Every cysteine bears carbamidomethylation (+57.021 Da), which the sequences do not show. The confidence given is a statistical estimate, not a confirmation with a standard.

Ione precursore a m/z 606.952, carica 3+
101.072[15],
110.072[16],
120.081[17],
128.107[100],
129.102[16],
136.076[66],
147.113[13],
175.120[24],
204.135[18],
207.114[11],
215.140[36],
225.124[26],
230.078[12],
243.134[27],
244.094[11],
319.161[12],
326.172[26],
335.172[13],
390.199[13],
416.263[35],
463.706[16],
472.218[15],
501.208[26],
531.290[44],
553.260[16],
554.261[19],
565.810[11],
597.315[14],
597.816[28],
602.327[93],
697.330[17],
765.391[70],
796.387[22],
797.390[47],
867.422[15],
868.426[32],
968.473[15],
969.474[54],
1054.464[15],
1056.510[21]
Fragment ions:
m/z 175.120: y_1
m/z 416.263: y_3
m/z 531.290: y_4
m/z 602.327: y_5
m/z 765.391: y_6
m/z 501.208: b_4
m/z 697.330: b_6
m/z 463.706: b_8^2+
m/z 1054.464: b_9
m/z 554.261: internal-PVNDQ
m/z 101.072: Imm-Q
m/z 110.072: Imm-H
m/z 120.081: Imm-F
m/z 136.076: Imm-Y
Ranked matches:
1) FDHTPVNDQYADLQR [secure, 99%]
PTMs: none
Formula: C79H115N23O27
Monoisotopic mass: 1817.8333 Da
Intensity explained: 43%
Cleavages seen: 8 of 14
Source protein: Ribonuclease J (rnj, A0ABT6TJX5)
Protein positions: 168-182
Measured neutral mass: 1817.834 Da

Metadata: The sample material stems from Cohnella sp. Sample conditions: strain: 56 VKM B-36720; genome: JAZDQE000000000; material: culture supernatant (secretome); extract: in-gel tryptic digest. Proteins were proteolysed with trypsin. The peptide ions were fragmented by HCD; the mass spectrometer was Q Exactive HF.